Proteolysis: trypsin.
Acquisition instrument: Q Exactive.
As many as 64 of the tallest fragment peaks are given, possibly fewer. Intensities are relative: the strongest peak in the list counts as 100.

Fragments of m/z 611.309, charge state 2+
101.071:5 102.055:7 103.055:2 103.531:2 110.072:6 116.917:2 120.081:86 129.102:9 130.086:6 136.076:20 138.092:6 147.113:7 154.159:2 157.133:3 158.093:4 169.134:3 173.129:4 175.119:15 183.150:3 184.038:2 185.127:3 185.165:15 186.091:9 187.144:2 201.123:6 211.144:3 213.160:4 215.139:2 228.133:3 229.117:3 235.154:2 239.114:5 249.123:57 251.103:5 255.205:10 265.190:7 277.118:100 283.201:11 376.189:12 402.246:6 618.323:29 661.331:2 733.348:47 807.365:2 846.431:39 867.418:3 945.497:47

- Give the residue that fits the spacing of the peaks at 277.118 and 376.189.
  The difference is 99.071, which corresponds to valine (V), residue mass 99.068.

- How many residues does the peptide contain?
  The peptide has 10 residues.

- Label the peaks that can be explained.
  175.119 is y1, 402.246 is y3, 618.323 is y5, 733.348 is y6, 846.431 is y7, 945.497 is y8, 277.118 is b2, 376.189 is b3, 158.093 is y1-NH3, 249.123 is a2, 185.165 is internal VI-CO, 201.123 is internal EV-CO, 213.160 is internal VI, 228.133 is internal NL, 229.117 is internal EV, 102.055 is Imm-E, 120.081 is Imm-F

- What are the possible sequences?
  FEVIDSENLR
Est. probability: 99%

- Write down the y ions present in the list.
  y1, y3, y5, y6, y7 and y8.